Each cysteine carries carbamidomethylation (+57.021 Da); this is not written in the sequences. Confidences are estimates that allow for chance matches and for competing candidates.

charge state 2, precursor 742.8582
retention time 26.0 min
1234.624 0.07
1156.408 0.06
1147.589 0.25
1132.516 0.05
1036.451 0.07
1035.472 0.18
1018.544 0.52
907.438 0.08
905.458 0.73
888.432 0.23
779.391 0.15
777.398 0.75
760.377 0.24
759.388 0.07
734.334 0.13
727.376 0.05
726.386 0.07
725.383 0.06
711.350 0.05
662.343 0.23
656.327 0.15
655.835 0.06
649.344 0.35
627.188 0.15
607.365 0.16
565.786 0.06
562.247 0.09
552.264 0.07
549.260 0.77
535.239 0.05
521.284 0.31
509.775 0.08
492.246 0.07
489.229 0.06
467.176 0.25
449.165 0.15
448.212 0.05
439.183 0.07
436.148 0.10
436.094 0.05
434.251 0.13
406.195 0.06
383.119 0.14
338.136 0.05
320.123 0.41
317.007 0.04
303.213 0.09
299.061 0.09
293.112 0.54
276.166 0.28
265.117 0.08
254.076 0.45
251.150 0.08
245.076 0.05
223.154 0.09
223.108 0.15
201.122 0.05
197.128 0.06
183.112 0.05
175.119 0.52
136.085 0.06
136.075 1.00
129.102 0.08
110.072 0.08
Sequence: SSYELQQQSMKR (99%)
PTMs: none | Calculated mass: 1483.7089 Da | Intensity explained: 60% | Taxon: Homo sapiens | Observed mass: 1483.702 Da | Order not fixed by the main ion series: none
What each peak is: {"Y immonium": 136.075, "y_1": 175.119, "internal YE-CO": 265.117, "internal YE": 293.112, "y_2": 303.213, "b_3-H2O": 320.123, "b_3": 338.136, "internal YEL": 406.195, "y_3": 434.251, "a_4": 439.183, "b_4-H2O": 449.165, "b_4": 467.176, "y_8^2+": 509.775, "y_4": 521.284, "b_5-H2O": 562.247, "y_9-NH3^2+": 565.786, "y_5": 649.344, "y_10^2+": 655.835, "y_6-H2O": 759.388, "y_6-NH3": 760.377, "y_6": 777.398, "y_7-NH3": 888.432, "y_7": 905.458, "y_8": 1018.544, "y_9": 1147.589}

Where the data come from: The sample was prepared from Homo sapiens. Fragmentation method: HCD.